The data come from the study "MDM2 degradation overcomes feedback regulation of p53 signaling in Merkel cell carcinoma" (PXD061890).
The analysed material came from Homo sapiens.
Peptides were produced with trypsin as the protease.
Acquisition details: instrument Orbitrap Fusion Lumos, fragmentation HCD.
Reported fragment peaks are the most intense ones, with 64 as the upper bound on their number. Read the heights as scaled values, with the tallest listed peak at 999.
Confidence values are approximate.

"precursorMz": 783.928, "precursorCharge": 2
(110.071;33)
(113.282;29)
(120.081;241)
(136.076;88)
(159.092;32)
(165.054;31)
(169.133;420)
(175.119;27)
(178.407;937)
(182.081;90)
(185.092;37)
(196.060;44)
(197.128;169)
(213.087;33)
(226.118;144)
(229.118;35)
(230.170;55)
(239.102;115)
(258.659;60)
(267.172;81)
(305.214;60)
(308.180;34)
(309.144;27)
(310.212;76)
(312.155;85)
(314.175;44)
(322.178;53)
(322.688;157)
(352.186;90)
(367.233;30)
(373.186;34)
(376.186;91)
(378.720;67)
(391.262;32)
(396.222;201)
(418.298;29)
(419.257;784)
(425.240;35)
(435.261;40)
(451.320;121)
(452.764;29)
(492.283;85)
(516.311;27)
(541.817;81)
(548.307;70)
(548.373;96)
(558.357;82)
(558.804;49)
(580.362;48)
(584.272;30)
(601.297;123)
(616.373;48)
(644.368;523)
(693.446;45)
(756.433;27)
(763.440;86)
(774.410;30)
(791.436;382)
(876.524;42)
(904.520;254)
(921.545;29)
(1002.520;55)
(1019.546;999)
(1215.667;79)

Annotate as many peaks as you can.
* 120.08 = immonium F
* 136.08 = immonium Y
* 169.13 = PV-CO internal
* 182.08 = y1
* 185.09 = DP-CO internal
* 197.13 = PV internal
* 213.09 = DP internal
* 226.12 = PQ internal
* 229.12 = LD internal
* 239.10 = y2
* 305.21 = cleaved tag
* 310.21 = PVL internal
* 312.16 = DPV internal
* 352.19 = y3
* 367.23 = PVLG internal
* 373.19 = PQF internal
* 376.19 = FLD internal
* 391.26 = a1
* 419.26 = b1
* 425.24 = LDPV internal
* 516.31 = b2
* 548.31 = y5
* 601.30 = PQFLD internal
* 616.37 = a3
* 644.37 = b3
* 763.44 = a4
* 774.41 = b4-NH3
* 791.44 = b4
* 876.52 = a5
* 904.52 = b5
* 1002.52 = b6-NH3
* 1019.55 = b6
* 1215.67 = b8

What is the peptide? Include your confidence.
(tmtpro)-NPQFLDPVLGY (99%)

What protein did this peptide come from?
Transportin-3 (TNPO3, Q9Y5L0), residues 495 to 505.

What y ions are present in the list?
y1, y2, y3 and y5.

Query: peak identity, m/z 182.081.
Assignment for m/z 182.081: y1, i.e. the last residue (Y), charge 1+.